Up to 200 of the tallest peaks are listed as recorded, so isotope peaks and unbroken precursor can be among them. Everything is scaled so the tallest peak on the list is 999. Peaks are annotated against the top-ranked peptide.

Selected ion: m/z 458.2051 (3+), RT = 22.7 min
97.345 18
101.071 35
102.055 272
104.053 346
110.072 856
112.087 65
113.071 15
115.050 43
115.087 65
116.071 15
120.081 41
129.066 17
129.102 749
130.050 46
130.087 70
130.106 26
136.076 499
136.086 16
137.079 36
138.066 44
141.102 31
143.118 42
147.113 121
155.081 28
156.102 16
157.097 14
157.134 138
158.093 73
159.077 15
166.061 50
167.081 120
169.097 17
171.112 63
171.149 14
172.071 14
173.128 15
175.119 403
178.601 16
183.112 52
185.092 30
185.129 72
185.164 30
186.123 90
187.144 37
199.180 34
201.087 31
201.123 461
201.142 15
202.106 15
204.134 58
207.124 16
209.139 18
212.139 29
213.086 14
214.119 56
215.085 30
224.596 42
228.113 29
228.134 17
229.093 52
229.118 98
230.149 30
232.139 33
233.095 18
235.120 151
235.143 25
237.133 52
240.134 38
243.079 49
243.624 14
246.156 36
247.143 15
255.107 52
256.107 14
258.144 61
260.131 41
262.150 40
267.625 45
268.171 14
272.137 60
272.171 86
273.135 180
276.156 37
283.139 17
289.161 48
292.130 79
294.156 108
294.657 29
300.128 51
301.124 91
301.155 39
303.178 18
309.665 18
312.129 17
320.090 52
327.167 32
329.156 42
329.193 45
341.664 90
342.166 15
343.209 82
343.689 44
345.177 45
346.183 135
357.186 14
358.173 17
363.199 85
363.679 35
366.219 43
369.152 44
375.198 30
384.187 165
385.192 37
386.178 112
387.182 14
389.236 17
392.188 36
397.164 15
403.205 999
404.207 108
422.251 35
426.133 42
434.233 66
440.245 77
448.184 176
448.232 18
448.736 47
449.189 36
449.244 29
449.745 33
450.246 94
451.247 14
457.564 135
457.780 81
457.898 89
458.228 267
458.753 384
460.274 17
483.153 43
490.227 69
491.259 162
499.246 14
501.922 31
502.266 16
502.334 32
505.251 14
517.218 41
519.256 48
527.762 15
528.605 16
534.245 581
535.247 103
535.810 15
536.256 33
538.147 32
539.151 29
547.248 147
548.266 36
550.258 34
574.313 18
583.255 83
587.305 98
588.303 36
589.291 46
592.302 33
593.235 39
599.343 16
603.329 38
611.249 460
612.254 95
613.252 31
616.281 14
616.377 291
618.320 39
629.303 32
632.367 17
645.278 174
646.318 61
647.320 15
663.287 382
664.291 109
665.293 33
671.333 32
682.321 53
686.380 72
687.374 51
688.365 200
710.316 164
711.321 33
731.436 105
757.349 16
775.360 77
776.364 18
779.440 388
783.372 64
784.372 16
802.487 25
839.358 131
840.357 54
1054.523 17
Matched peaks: y1 at 175.119 | y2 at 289.161 | y3 at 346.183 | y4 at 403.205 | y4 2+ at 202.106 | y5 at 534.245 | y5 2+ at 267.625 | y6 at 663.287 | b2 at 186.123 | b4 at 448.184 | b4 2+ at 224.596 | b5 at 611.249 | b6 at 710.316 | b7 at 839.358 | y1-NH3 at 158.093 | y2-NH3 at 272.137 | y3-NH3 at 329.156 | y4-H2O at 385.192 | y4-NH3 at 386.178 | y5-NH3 at 517.218 | y6-H2O at 645.278 | b2-NH3 at 169.097 | b3-H2O at 283.139 | b4-CH4SO at 384.187 | b5-CH4SO at 547.248 | b5-H2O at 593.235 | b6-CH4SO at 646.318 | b7-CH4SO at 775.360 | a5 at 583.255 | a6 at 682.321 | internal GGN at 229.093 | internal GDM[Oxidation] at 320.090 | internal DM[Oxidation]Y at 426.133 | internal GDM[Oxidation]Y at 483.153 | imm(E) at 102.055 | imm(M) at 104.053 | imm(R-NH3) at 112.087 | imm(Y) at 136.076 | imm(Y) isotope at 137.079 | y4-NH3 isotope at 387.182 | y4 isotope at 404.207 | b4 isotope at 449.189 | y5 isotope at 535.247 | b5 isotope at 612.254 | b5 2nd isotope at 613.252 | b6-CH4SO isotope at 647.320 | y6 isotope at 664.291 | y6 2nd isotope at 665.293 | b6 isotope at 711.321 | b7-CH4SO isotope at 776.364 | b7 isotope at 840.357
Call: KGDM[Oxidation]YVEMGGNR, 99%
Molecular formula: C55H89N17O20S2; Calculated monoisotopic mass: 1371.5911 Da; Mass error: +1.7 ppm; Explained intensity: 42%; Bond coverage: 9 of 11; Source protein: Carbon monoxide dehydrogenase/acetyl-CoA synthase subunit alpha (P27988); Position in protein: 335-346; Species: Moorella thermoacetica; Neutral mass: 1371.593 Da; Order taken from the database: K1-G2, D3-M4

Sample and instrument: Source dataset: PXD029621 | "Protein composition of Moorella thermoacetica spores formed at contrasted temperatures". Organism(s): Moorella thermoacetica ATCC 39073. The study asks how sporulation temperature affects the structure and protein composition of Moorella thermoacetica spores. Spores were produced at the optimal (55 °C) or low-limit (45 °C) temperature, and total spore protein extracts were compared by label-free shotgun proteomics on three biological replicates per temperature. The sample: strain: ATCC 39073; material: spores; treatment: sporulation at 55 °C; medium: meat liver agar; extract: total spore protein extract. Protein digestion was performed with trypsin. Which instrument and fragmentation? Exactive Plus and HCD.